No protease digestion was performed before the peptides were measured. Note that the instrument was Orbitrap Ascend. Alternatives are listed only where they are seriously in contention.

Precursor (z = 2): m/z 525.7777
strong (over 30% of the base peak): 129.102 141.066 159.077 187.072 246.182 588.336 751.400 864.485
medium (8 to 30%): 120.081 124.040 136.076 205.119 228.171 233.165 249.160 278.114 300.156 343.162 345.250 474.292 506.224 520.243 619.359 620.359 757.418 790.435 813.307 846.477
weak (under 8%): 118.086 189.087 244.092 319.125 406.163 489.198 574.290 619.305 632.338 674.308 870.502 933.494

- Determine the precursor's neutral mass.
  1049.541 Da, found by subtracting 1.00728 from the m/z and multiplying the difference by 2.

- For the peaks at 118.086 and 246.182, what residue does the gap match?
  gap=128.096; residue=lysine (K); residue mass=128.095

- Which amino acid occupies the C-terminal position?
  V, valine.

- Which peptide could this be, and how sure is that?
  GELYNEVKV (confident, 99%)

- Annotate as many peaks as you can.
  118.086 is y1, 136.076 is immonium Y, 159.077 is a2, 187.072 is b2, 228.171 is y2-H2O, 244.092 is internal NE, 246.182 is y2, 278.114 is internal YN, 300.156 is b3, 343.162 is internal NEV, 345.250 is y3, 474.292 is y4, 506.224 is internal YNEV, 520.243 is internal ELYN, 588.336 is y5, 751.400 is y6, 846.477 is y7-H2O, 864.485 is y7

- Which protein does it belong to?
  Nuclear migration protein nudC (NUDC, Q9Y266), residues 220 to 228.

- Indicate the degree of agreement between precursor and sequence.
  The theoretical m/z is 525.7769, which gives an error of +1.4 ppm.

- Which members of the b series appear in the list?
  b2 and b3.

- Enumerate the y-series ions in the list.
  y1, y2, y3, y4, y5, y6 and y7.